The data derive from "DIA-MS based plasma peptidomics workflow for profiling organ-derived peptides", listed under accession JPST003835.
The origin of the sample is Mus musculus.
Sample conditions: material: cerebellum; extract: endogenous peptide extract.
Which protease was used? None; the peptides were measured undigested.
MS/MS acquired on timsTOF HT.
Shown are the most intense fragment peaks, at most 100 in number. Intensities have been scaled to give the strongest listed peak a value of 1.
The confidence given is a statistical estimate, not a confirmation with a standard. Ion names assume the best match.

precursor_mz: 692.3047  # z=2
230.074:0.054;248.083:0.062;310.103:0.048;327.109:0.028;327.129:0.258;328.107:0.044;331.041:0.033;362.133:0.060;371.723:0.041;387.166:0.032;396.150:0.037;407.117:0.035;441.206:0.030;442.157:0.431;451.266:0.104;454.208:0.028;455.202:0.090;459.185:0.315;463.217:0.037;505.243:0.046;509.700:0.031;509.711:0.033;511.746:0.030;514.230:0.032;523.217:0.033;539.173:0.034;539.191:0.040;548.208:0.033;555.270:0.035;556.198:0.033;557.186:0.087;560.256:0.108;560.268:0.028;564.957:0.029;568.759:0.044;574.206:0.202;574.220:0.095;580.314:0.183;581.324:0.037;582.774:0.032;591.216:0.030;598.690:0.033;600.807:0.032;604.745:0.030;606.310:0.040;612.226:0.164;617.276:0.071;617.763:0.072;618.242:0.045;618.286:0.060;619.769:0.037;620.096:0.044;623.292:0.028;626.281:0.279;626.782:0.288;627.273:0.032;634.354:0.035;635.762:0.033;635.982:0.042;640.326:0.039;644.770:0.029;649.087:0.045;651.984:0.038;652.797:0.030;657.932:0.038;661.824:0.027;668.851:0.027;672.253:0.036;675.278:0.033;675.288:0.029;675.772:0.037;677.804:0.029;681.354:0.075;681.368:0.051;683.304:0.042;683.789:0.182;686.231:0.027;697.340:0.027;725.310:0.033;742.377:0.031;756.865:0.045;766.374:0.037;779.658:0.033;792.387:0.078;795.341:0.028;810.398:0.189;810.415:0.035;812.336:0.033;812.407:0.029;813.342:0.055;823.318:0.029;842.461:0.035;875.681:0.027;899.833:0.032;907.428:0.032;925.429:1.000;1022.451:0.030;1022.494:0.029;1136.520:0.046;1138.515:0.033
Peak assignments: 248.08 is y2+ +DN, 362.13 is y3+ +N, 459.19 is y4+ +P, 574.21 is y5+ +D, 635.76 is y11++, 451.27 is b4+, 580.31 is b5+ +E, 681.35 is b6+ +T, 810.40 is b7+ +E, 925.43 is b8+ +D, 463.22 is b8++, 1022.49 is b9+ +P, 511.75 is b9++, 1136.52 is b10+ +N, 568.76 is b10++, 626.28 is b11++ +D, 230.07 is y2-H2O+, 442.16 is y4-NH3+, 556.20 is y5-H2O+, 557.19 is y5-NH3+, 686.23 is y6-NH3+, 792.39 is b7-H2O+, 907.43 is b8-H2O+, 454.21 is b8-H2O++, 560.26 is b10-NH3++, 617.28 is b11-H2O++, 617.76 is b11-NH3++, 683.30 is precursor-H2O++, 683.79 is precursor-NH3++, 327.13 is internal DPN, 626.78 is b11++ M+1
Putative IDs:
#1 LSIHETEDPNDN (high, 99%)
Precursor mass error: -0.1 ppm | Bonds covered: 9 of 11 | Source protein: Sodium/potassium-transporting ATPase subunit alpha-3 (Atp1a3, Q6PIC6) | Location: 480-491 | Taxon: Mus musculus